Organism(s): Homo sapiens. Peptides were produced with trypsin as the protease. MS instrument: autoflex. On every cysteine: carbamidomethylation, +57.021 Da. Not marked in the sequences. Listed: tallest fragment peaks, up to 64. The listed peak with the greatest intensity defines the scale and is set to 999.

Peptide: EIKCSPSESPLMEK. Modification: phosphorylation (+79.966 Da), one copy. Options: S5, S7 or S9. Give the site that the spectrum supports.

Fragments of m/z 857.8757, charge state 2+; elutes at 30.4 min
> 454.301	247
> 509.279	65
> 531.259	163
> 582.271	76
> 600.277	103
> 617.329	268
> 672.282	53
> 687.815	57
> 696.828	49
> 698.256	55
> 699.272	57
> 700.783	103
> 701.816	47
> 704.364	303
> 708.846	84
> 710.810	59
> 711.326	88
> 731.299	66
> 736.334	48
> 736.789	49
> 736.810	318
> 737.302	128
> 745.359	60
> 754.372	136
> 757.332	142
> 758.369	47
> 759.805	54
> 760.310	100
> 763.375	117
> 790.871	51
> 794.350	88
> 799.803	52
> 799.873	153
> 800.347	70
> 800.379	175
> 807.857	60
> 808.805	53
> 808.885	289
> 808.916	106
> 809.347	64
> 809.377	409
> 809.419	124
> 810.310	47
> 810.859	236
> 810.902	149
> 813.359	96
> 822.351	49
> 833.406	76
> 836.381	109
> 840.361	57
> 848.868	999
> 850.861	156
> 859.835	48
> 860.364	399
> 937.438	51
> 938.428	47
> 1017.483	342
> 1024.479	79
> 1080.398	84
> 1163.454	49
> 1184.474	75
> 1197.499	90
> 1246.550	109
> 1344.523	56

Compatible with b5 at 698.256 and y9 at 1017.483: S5. Not compatible: S7. ion(s): y6 at 704.364, y7 at 833.406 and y9 at 1017.483 | fits: S5 | does not fit: S9. The modified residue is S5: EIKCS(ph)PSESPLMEK.

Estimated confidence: very high
Peaks accounted for: 848.868 -> p-H2O^2, 1017.483 -> y9, 736.810 -> y12^2, 704.364 -> y6, 808.885 -> p-H3PO4^2, 617.329 -> y5, 531.259 -> b4, 1246.550 -> y11-H3PO4, 600.277 -> b5-H3PO4, 1080.398 -> b9-H2O, 833.406 -> y7, 687.815 -> y12-H3PO4^2, 1344.523 -> y11, 698.256 -> b5